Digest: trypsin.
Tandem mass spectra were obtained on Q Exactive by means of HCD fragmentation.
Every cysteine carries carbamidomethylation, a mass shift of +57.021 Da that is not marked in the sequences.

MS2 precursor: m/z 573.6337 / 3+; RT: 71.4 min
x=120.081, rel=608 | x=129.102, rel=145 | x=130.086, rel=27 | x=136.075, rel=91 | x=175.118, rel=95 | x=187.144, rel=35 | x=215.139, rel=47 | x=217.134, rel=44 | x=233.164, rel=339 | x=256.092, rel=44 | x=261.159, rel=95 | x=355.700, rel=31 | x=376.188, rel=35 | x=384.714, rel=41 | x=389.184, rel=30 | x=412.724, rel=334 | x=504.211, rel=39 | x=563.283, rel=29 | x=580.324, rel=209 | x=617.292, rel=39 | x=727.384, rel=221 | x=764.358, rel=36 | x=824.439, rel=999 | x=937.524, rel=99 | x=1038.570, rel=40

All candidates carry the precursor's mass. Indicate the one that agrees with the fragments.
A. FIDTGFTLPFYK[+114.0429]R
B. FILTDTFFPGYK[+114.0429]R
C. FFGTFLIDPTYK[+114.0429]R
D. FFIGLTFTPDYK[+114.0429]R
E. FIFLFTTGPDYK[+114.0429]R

Chosen: A (FIDTGFTLPFYK[+114.0429]R). Matched b and y ions stand at 9 for A, 3 for B, 2 for C, 2 for D and 3 for E.

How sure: high
Peaks accounted for: 120.081 = F immonium; 136.075 = Y immonium; 175.118 = y1; 187.144 = int(TL-28); 215.139 = int(TL); 233.164 = a2; 261.159 = b2; 376.188 = b3; 412.724 = y5^2; 580.324 = y3; 727.384 = y4; 764.358 = b7-18; 824.439 = y5; 937.524 = y6; 1038.570 = y7